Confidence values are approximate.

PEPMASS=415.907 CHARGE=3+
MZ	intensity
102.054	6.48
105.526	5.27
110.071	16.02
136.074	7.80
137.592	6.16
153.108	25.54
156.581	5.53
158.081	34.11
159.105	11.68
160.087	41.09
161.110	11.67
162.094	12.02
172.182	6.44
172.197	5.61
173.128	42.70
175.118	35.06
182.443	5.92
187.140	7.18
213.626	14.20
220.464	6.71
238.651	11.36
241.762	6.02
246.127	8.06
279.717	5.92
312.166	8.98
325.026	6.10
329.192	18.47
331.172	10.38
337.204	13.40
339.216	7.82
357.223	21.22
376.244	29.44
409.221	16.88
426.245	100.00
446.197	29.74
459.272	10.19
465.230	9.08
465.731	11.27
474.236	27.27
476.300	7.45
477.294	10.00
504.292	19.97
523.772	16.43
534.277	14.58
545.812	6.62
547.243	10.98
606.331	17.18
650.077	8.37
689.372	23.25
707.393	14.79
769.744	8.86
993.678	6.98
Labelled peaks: 175.118 y1+ +R, 329.192 y3+ +GP, 426.245 y4+ +P, 213.626 y4++, 376.244 b1+ +[iTRAQ8plex]-A, 477.294 b2+ +T, 606.331 b3+ +E, 707.393 b4+ +T, 312.166 y3-NH3+, 409.221 y4-NH3+, 689.372 b4-H2O+, 102.054 immonium E
Peptide: [iTRAQ8plex]-ATETLPGPR
Confidence: very strong
Runners-up: none found
Chemical formula: C47[13C]7H92N15[15N]O17 | Calculated monoisotopic mass: 1244.7032 Da | Share of listed intensity explained: 36% | Bonds covered: 7 of 8 | Protein: Uncharacterized protein (PTTT1_LOCUS40719, A0A8J9SDX5) | Protein positions: 486-494 | Stretches of unproven order: G7-P8

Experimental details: Sampled organism(s): Phaeodactylum tricornutum. Recorded for this sample: material: cells. Peptides were produced with trypsin as the protease. Instrument: LTQ Orbitrap Velos.